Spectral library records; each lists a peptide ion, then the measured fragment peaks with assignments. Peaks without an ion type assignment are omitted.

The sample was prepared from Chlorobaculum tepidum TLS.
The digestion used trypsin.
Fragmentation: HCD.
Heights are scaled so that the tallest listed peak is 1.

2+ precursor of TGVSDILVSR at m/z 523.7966
187.108:0.05 int(VS)
201.123:0.02 int(DI-CO)
203.066:0.08 int(SD)
226.118:0.02 int(GVS-H2O)
229.118:0.04 int(DI)
240.134:0.07 b3-H2O
244.129:0.04 int(GVS)
245.124:0.03 y2-NH3
258.145:0.20 b3
262.151:0.07 y2
284.124:0.08 int(VSD-H2O)
302.135:0.03 int(VSD)
316.150:0.05 int(SDI)
327.166:0.02 b4-H2O
342.202:0.05 int(DIL)
344.193:0.02 y3-NH3
345.177:0.02 b4
361.220:0.09 y3
429.234:0.04 int(SDIL)
442.193:0.03 b5-H2O
457.276:0.03 y4-NH3
460.204:0.02 b5
474.304:0.24 y4
514.788:0.08 precursor-H2O^2
587.388:0.29 y5
702.414:0.26 y6
789.446:1.00 y7
888.514:0.14 y8
945.535:0.12 y9
Chance of being right: 99%

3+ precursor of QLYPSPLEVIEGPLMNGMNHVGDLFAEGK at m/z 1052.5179
183.149:0.43 int(PL-CO)
185.092:0.20 int(PS)
186.123:0.11 y2-H2O
201.123:0.08 int(EV-CO)
204.134:0.41 y2
211.144:0.41 int(PL)
214.155:1.00 a2
224.139:0.31 b2-H2O
225.123:0.15 b2-NH3
229.118:0.09 int(EV)
242.150:0.62 b2
243.134:0.13 int(LE)
268.166:0.12 int(GPL)
315.166:0.23 y3-H2O
333.176:0.17 y3
340.186:0.73 int(PLE)
342.202:0.11 int(LEV)
348.155:0.12 int(YPS)
387.203:0.25 b3-H2O
388.187:0.23 b3-NH3
395.228:0.17 int(PSPL)
404.214:0.29 y4
405.214:0.68 b3
427.218:0.14 int(SPLE)
439.255:0.54 int(PLEV)
524.271:0.37 int(PSPLE)
551.283:0.13 y5
552.339:0.11 int(PLEVI)
571.289:0.07 b5-H2O
623.341:0.25 int(PSPLEV)
664.366:0.26 y6
681.380:0.11 int(PLEVIE)
836.414:0.33 y8
910.464:0.11 b8-H2O
915.435:0.11 y17^2
935.480:0.18 y9
1072.541:0.19 y10
1186.580:0.13 y11
1317.632:0.09 y12
1374.656:0.12 y13
1488.687:0.22 y14
1619.722:0.08 y15
1829.878:0.09 y17
1886.893:0.11 y18
1887.890:0.24 y18+i
Chance of being right: 99%

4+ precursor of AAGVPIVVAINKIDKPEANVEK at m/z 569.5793
200.103:0.66 b3
228.134:0.21 int(AGV)
258.143:0.15 y2-H2O
310.213:0.53 int(VPI)
367.233:0.12 int(GVPI)
393.701:0.13 y7^2
409.281:0.13 int(VPIV)
560.308:0.14 y5
659.719:0.27 y18^3
660.054:0.46 y18^3+i
692.875:0.15 y12^2
749.417:0.29 y13^2
784.936:0.48 y14^2
786.399:0.44 y7
834.470:0.48 y15^2
884.005:1.00 y16^2
914.494:0.18 y8
940.539:0.36 y17^2
1029.522:0.43 y9
1142.604:0.29 y10
Chance of being right: 99%